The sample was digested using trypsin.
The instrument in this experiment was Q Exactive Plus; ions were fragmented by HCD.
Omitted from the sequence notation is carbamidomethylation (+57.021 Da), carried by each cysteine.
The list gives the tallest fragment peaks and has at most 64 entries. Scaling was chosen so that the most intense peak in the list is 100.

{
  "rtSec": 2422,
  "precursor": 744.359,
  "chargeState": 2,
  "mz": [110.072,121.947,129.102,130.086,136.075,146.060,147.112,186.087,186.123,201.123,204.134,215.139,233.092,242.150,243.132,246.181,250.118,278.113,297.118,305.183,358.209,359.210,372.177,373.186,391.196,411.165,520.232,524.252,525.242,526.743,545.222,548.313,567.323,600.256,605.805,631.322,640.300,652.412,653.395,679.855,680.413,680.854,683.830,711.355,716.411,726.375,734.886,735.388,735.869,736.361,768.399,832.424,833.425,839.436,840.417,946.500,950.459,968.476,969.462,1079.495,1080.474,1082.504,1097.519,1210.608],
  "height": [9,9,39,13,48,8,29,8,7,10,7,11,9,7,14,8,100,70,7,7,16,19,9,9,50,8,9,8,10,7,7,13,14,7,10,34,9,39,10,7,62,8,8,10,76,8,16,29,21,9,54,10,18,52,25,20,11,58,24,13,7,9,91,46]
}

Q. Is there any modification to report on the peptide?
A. No.

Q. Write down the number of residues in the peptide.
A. Number of residues: 13.

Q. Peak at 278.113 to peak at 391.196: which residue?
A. The gap is 113.083, which matches leucine or isoleucine (L/I), residue mass 113.084.

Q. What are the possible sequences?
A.
1. NYLEEAGYSRTGK (99%)

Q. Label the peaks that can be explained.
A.
a2: 250.118
y10: 1097.519
b2: 278.113
y9: 968.476
y7: 768.399
y8: 839.436
b3: 391.196
imm Y: 136.075
y11: 1210.608
y1-H2O: 129.102
y1: 147.112
int(LE): 243.132
y5: 548.313
y1-NH3: 130.086
int(LE-CO): 215.139
y9-H2O: 950.459
y11++: 605.805
b3-H2O: 373.186
int(LEE): 372.177
y3: 305.183
y2-H2O: 186.123
y2: 204.134

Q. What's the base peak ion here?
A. The signal at m/z 250.118 corresponds to a2, namely the first 2 residues (NY), charge 1+, minus CO.

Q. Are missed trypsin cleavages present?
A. Missed cleavages: 1; C-terminal to R10.